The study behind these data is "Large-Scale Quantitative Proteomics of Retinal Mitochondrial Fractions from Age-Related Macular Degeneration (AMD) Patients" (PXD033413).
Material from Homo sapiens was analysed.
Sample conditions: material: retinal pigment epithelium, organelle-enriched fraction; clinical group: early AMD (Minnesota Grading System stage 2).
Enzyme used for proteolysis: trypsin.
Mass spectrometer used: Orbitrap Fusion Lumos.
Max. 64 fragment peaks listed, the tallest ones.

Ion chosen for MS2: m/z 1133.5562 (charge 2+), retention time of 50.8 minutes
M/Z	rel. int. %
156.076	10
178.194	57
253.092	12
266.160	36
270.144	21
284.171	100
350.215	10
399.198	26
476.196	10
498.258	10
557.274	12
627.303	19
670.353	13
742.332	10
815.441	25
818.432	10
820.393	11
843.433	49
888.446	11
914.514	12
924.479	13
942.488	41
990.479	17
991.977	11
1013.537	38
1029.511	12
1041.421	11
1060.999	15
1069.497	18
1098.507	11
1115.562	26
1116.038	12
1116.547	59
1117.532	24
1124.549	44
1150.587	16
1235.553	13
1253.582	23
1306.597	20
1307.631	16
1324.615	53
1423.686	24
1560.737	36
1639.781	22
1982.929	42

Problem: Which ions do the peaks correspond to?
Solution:
y2	284.171
y12	1324.615
b8	843.433
precursor-H2O^2+	1124.549
b19	1982.929
b9	942.488
b10	1013.537
y14	1560.737
y2-H2O	266.160
y3	399.198
a8	815.441
y13	1423.686
y11	1253.582
b16	1639.781
b3-H2O	270.144
y12-H2O	1306.597
y5	627.303
b11	1150.587
b9-H2O	924.479
y11-H2O	1235.553
internal-DH	253.092
b19^2+	991.977
y10-H2O	1098.507
b16^2+	820.393
y6	742.332
internal-LHV	350.215
y4	498.258

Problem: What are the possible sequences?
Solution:
  STVFGTLHVAHSSSLDEVDHK: 0.99

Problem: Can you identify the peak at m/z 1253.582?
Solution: What appears at m/z 1253.582 is y11, namely the last 11 residues (HSSSLDEVDHK), charge 1+.

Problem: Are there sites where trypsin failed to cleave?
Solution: No site was missed.

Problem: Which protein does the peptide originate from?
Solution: Stromal interaction molecule 2 (STIM2, Q9P246), residues 392 to 412.

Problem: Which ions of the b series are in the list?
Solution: b8, b9, b10, b11, b16 and b19.